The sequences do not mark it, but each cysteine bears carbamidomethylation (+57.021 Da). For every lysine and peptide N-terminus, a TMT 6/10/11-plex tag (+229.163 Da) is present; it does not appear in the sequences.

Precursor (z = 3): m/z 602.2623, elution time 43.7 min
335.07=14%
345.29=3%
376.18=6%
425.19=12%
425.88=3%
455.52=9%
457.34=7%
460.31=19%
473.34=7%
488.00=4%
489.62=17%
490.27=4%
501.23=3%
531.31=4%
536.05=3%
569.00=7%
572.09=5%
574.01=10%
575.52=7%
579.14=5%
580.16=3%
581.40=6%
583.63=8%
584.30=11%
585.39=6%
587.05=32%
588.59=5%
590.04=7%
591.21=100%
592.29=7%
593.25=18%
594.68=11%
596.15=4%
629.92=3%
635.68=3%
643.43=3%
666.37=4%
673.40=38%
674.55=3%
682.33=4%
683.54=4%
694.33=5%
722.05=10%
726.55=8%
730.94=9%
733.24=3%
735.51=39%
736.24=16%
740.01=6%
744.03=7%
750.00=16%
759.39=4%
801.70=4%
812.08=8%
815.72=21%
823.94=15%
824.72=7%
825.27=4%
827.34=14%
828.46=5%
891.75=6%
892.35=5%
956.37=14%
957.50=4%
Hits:
- DDSFFDVYTECR, carrying a sodium ion in place of a proton (+21.982 Da) at an undetermined site [90%]
Organism: Escherichia coli
Ions assigned:
335.07=14% = y2
345.29=3% = ?
376.18=6% = ?
425.19=12% = y6^2
425.88=3% = ?
455.52=9% = ?
457.34=7% = ?
460.31=19% = b2
473.34=7% = ?
488.00=4% = ?
489.62=17% = ?
490.27=4% = ?
501.23=3% = ?
531.31=4% = ?
536.05=3% = ?
569.00=7% = ?
572.09=5% = ?
574.01=10% = ?
575.52=7% = ?
579.14=5% = ?
580.16=3% = ?
581.40=6% = ?
583.63=8% = ?
584.30=11% = ?
585.39=6% = ?
587.05=32% = y4
588.59=5% = ?
590.04=7% = ?
591.21=100% = ?
592.29=7% = ?
593.25=18% = ?
594.68=11% = ?
596.15=4% = ?
629.92=3% = ?
635.68=3% = ?
643.43=3% = ?
666.37=4% = ?
673.40=38% = y10^2
674.55=3% = ?
682.33=4% = ?
683.54=4% = ?
694.33=5% = b4
722.05=10% = ?
726.55=8% = ?
730.94=9% = y11^2
733.24=3% = ?
735.51=39% = b10^2
736.24=16% = ?
740.01=6% = ?
744.03=7% = ?
750.00=16% = y5
759.39=4% = ?
801.70=4% = ?
812.08=8% = ?
815.72=21% = b11^2
823.94=15% = ?
824.72=7% = ?
825.27=4% = ?
827.34=14% = ?
828.46=5% = ?
891.75=6% = ?
892.35=5% = ?
956.37=14% = b6
957.50=4% = b6 isotope

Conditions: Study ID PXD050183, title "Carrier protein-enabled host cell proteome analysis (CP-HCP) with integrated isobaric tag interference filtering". The material is from Escherichia coli. Sample conditions: strain: DH5-alpha; material: cell lysate digest; medium: LB broth. Digestion of the proteins employed trypsin. Spectra were recorded on Orbitrap Fusion using CID fragmentation. Fragment masses are of low resolution, good to about 0.5 m/z.